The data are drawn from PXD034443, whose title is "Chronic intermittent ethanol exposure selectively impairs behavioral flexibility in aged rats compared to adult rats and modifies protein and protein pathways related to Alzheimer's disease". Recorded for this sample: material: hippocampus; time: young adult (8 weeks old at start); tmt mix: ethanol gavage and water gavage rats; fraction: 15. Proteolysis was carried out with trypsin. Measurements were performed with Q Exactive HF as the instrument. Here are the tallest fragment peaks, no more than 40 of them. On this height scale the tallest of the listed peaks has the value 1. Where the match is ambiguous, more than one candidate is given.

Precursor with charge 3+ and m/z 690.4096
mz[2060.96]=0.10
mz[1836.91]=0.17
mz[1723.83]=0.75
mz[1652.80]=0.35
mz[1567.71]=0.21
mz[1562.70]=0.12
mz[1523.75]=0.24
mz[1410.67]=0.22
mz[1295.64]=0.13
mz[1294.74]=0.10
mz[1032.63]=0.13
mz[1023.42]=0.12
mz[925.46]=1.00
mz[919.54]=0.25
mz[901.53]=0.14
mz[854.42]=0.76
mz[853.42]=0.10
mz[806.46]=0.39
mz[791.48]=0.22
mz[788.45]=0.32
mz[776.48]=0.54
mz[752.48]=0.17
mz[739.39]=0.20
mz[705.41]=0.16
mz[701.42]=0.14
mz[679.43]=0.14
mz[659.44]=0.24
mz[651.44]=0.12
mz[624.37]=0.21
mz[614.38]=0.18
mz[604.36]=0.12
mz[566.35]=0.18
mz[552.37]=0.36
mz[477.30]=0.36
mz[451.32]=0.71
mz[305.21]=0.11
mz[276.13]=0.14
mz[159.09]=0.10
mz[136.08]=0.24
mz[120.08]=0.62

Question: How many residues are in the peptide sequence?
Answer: 13 residues.

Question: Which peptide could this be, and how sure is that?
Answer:
#1 [+304.2071]-SLAETLLNFPLDK[+304.2071] [secure]

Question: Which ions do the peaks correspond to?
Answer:
  451.32 y1
  566.35 y2
  679.43 y3
  776.48 y4
  705.41 b4
  806.46 b5
  919.54 b6
  1032.63 b7
  788.45 b5-H2O
  901.53 b6-H2O
  120.08 immonium F
  305.21 whole tag

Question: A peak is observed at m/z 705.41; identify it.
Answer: m/z 705.41: b4, the first 4 residues (SLAE), charge 1+.

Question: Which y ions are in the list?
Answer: y1, y2, y3 and y4.

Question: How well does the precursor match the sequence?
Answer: Theory gives m/z 690.4095; the error is then +0.2 ppm.